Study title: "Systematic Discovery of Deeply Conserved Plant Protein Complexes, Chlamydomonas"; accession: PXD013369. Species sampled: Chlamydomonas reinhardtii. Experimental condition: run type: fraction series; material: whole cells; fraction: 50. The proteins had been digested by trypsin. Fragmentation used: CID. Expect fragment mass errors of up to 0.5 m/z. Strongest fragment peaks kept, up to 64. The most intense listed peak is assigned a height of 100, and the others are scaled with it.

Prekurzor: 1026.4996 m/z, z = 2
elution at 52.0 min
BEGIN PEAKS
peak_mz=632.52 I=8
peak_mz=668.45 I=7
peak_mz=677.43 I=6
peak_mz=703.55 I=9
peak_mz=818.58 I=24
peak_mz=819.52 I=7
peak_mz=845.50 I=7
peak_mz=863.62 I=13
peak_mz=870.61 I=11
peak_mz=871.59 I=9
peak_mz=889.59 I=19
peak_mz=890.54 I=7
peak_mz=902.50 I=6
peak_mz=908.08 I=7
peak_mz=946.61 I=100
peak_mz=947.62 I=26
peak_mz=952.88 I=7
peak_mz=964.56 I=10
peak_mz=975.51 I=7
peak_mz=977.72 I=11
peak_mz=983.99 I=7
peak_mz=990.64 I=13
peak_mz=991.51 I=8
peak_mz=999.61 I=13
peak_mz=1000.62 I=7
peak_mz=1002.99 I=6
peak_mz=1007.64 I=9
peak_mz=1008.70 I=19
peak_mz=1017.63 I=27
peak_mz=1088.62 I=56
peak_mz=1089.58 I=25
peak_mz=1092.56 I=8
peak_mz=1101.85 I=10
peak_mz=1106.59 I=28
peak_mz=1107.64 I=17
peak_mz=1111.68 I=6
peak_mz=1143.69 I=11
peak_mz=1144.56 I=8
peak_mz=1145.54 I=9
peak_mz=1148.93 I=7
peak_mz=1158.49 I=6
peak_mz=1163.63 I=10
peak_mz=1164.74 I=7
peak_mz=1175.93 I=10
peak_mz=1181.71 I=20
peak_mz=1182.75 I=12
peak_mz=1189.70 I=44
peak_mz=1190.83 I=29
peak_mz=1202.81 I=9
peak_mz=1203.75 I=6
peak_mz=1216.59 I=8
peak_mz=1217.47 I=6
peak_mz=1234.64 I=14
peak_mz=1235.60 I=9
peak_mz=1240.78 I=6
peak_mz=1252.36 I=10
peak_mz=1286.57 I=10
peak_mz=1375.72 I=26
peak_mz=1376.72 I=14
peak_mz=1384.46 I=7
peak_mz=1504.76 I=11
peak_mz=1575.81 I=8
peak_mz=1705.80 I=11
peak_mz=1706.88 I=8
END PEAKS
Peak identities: 632.52 is y6; 703.55 is y7; 818.58 is y8; 889.59 is y9; 946.61 is y10; 1088.62 is y12; 1189.70 is y13; 1375.72 is y14; 1504.76 is y15; 1575.81 is y16; 677.43 is b6; 863.62 is b7; 964.56 is b8; 1106.59 is b10; 1163.63 is b11; 1234.64 is b12; 1705.80 is b17; 999.61 is y11-H2O; 845.50 is b7-H2O; 1145.54 is b11-H2O; 1216.59 is b12-H2O; 1007.64 is a9; 819.52 is y8 M+1; 890.54 is y9 M+1; 947.62 is y10 M+1; 1089.58 is y12 M+1; 1107.64 is b10 M+1; 1164.74 is b11 M+1; 1190.83 is y13 M+1; 1217.47 is b12-H2O M+1; 1235.60 is b12 M+1; 1376.72 is y14 M+1; 1706.88 is b17 M+1
Top hit: VFTEAEWTAAGADATALAEK
Match probability: 99%
Competing matches: nothing close
Elemental formula: C91H138N22O32 | Monoisotopic mass: 2050.9848 Da | Precursor mass error: -0.1 ppm | Bond coverage: 11 of 19 | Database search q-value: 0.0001 | From protein: phenylalanine--tRNA ligase (CHLRE_02g079600v5, A0A2K3E0H7) | Protein positions: 210-229 | Order taken from the database: V1-E4, T15-L17, A18-K20